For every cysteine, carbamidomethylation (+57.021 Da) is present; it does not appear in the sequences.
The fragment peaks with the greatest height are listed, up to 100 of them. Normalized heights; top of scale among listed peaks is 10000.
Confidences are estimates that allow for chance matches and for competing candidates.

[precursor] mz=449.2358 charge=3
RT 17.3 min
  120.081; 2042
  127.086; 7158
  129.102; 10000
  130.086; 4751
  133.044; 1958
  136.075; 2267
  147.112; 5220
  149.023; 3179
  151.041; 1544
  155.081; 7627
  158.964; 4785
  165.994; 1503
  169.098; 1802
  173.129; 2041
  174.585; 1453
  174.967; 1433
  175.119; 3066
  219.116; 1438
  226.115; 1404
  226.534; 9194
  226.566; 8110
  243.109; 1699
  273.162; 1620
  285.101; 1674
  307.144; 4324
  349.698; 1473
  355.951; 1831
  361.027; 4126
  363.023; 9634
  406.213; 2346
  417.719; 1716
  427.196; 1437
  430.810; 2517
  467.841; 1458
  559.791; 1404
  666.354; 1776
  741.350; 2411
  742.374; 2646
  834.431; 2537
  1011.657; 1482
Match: HM[+15.9949]VKPAAFDSVK
Certainty: 90%
Chemical formula: C60H96N16O17S | Calculated monoisotopic mass: 1344.6860 Da | Error: -0.3 ppm | Cleavages seen: 4 of 11 | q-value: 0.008 | From protein: Mannose-6-phosphate isomerase (FOMPIDRAFT_1027596, S8EI95) | Location: 325-336 | Precursor neutral mass: 1344.686 Da | Residues the ladder does not order: H1-M2, V3-K4, P5-A6, A7-V11
Annotation:
147.11: y1+
666.35: y6+
834.43: y8+
417.72: y8++
285.10: b2+
129.10: y1-H2O+
130.09: y1-NH3+
120.08: immonium F

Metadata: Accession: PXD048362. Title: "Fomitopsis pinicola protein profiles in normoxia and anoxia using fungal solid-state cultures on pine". Taxonomy: Fomitopsis pinicola. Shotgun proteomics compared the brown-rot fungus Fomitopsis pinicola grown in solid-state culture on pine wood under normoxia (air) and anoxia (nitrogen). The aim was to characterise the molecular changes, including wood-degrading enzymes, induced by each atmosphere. Proteins were proteolysed with trypsin. Instrument: Orbitrap Exploris 480.